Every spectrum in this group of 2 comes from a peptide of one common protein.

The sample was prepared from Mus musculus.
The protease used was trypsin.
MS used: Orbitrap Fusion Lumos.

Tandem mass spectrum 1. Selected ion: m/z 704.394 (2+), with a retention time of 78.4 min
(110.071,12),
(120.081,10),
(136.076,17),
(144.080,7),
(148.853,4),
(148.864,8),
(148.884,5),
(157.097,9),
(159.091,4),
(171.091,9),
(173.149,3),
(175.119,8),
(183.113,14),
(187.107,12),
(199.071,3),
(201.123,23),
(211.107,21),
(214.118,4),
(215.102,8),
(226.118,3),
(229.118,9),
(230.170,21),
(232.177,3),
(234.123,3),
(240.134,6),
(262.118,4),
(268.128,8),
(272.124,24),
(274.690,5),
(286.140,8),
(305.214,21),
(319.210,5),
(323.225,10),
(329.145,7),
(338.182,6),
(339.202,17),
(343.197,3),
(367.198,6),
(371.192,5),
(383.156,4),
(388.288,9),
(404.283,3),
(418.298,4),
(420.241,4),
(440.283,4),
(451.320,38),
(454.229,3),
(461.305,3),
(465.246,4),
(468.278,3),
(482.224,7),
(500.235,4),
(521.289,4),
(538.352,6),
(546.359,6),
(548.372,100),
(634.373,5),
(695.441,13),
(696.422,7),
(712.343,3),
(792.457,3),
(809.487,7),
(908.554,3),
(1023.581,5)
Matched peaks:
mz,ion
120.081,immonium F
157.097,VG internal
187.107,VD-CO internal
201.123,a2
211.107,b2-H2O
214.118,VN internal
215.102,VD internal
229.118,b2
234.123,NF-CO internal
262.118,NF internal
268.128,b3-H2O
272.124,GVD internal
286.140,b3
305.214,whole tag
329.145,DVN internal
367.198,b4-H2O
371.192,VGVD internal
451.320,y1
482.224,b5-H2O
500.235,b5
548.372,y2
695.441,y3
792.457,y4-NH3
809.487,y4
908.554,y5
1023.581,y6
Proposed peptides: {"EVGVDVNFPK[TMTpro]": "high, 99%"}

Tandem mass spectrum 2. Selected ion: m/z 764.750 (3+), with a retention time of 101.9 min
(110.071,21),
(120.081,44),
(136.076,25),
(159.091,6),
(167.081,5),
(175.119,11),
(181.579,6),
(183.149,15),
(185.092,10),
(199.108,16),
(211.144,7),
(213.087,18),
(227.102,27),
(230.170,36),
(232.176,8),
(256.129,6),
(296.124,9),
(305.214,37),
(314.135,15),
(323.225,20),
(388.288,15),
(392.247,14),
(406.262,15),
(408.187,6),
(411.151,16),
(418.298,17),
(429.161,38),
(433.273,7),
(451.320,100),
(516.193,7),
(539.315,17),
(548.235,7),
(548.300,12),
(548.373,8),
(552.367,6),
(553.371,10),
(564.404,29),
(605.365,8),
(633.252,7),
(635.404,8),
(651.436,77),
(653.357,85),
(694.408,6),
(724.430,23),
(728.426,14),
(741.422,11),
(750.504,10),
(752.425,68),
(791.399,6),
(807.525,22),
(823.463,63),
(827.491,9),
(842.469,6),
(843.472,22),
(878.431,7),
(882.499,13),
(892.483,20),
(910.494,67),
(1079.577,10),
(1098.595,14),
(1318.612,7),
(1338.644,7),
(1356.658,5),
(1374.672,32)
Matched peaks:
mz,ion
120.081,immonium F
167.081,SP-H2O internal
185.092,SP internal
199.108,PE-CO internal
227.102,PE internal
256.129,ASP internal
296.124,SPE-H2O internal
305.214,whole tag
314.135,SPE internal
392.247,b1
429.161,PESD internal
451.320,y1
539.315,b2
564.404,y2
633.252,PESDFG internal
651.436,y3
653.357,b3
724.430,a4
750.504,y4
752.425,b4
807.525,y5
823.463,b5
882.499,a6
892.483,b6-H2O
910.494,b6
1338.644,b10
Proposed peptides: {"[TMTpro]-SFNVASPESDFGVSLK[TMTpro]": "high, 99%"}

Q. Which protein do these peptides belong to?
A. AHNAK nucleoprotein (Ahnak, E9Q616).